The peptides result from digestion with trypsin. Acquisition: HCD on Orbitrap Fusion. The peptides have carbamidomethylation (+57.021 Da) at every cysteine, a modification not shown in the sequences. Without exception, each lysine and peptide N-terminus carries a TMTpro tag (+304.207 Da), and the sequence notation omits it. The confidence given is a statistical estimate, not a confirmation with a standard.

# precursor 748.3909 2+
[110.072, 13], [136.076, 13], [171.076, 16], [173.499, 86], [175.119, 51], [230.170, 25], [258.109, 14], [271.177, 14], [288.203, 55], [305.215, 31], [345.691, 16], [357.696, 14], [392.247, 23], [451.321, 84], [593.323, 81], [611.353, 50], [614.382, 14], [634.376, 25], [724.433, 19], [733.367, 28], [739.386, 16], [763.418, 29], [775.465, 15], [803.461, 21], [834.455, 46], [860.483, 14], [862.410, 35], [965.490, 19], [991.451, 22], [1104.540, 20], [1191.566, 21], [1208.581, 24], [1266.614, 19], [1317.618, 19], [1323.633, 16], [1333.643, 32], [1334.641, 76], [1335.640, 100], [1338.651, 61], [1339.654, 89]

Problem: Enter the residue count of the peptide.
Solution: 10 amino acid residues.

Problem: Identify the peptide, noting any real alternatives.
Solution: SIEEAMNEIR
Confidence: secure, 99%
Could also be: none in contention

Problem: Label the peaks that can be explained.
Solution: y1 (175.119), y2-NH3 (271.177), y2 (288.203), tag ion (305.215), b1 (392.247), b3 (634.376), y6 (733.367), prec-H2O^2+ (739.386), b4 (763.418), b5 (834.455), y7 (862.410), b6 (965.490), y8 (991.451), y9 (1104.540), b8 (1208.581)

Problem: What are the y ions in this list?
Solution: y1, y2, y6, y7, y8 and y9.

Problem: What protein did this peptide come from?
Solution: Sperm-associated antigen 7 (Spag7, Q7TNE3), residues 202 to 211.

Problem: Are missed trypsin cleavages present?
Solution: The peptide contains none.